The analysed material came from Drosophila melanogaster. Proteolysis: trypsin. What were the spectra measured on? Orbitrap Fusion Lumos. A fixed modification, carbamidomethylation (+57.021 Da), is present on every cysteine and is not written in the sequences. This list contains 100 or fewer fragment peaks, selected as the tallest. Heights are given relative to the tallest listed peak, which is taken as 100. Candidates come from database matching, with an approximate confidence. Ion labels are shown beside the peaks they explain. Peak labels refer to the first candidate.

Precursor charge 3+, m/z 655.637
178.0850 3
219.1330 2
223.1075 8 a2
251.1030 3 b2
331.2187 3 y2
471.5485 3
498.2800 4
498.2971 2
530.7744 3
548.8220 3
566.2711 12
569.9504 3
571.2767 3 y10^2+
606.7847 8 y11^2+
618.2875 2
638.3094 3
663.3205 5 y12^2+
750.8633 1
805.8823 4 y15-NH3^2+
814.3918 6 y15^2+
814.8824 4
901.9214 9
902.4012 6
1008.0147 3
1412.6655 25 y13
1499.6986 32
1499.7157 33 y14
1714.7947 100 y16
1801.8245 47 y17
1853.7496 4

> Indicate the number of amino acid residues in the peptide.
It contains 18 residues.

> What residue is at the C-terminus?
Arginine (R)

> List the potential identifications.
YSSQSSLASEASSSFDRR
Est. probability: 0.99

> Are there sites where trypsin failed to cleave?
No cut occurred after R17, so the count is 1.